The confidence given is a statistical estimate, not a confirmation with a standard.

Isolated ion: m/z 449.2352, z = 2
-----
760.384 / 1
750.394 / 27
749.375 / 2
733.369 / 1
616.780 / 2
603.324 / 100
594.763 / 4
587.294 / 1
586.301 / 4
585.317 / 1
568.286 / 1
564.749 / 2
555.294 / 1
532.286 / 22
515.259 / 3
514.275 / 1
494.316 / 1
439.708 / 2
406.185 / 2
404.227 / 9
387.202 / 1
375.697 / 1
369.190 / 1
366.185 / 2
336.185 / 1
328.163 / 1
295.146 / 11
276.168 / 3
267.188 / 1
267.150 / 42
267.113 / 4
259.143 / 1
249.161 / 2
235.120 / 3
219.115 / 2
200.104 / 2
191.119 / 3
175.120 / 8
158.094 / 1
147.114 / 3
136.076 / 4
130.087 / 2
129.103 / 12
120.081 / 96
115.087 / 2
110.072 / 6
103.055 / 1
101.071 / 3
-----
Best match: FFAQQTR - very strong, 99%
Theoretical neutral mass: 896.4505 Da; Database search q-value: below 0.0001; Taxon: Acididesulfobacillus acetoxydans; Observed mass: 896.456 Da; Order not shown by the fragments: none
Fragment annotation: 175.120 = y1 | 276.168 = y2 | 404.227 = y3 | 532.286 = y4 | 603.324 = y5 | 750.394 = y6 | 375.697 = y6++ | 295.146 = b2 | 366.185 = b3 | 158.094 = y1-NH3 | 259.143 = y2-NH3 | 387.202 = y3-NH3 | 514.275 = y4-H2O | 515.259 = y4-NH3 | 585.317 = y5-H2O | 586.301 = y5-NH3 | 733.369 = y6-NH3 | 267.150 = a2 | 191.119 = int. FA-CO | 200.104 = int. AQ | 219.115 = int. FA | 328.163 = int. AQQ | 101.071 = imm. Q | 120.081 = imm. F

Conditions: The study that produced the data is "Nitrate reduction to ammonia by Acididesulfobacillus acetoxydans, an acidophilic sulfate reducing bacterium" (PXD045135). The sample analysed here came from Acididesulfobacillus acetoxydans. The sample: strain: DSM 29876; material: cells; medium: anoxic basal medium with glycerol and yeast extract; time: mid-exponential phase; treatment: sulfate as electron acceptor (20 mM sulfate). Peptides were generated by digestion with trypsin. MS/MS on Orbitrap Exploris 480, fragmentation by HCD.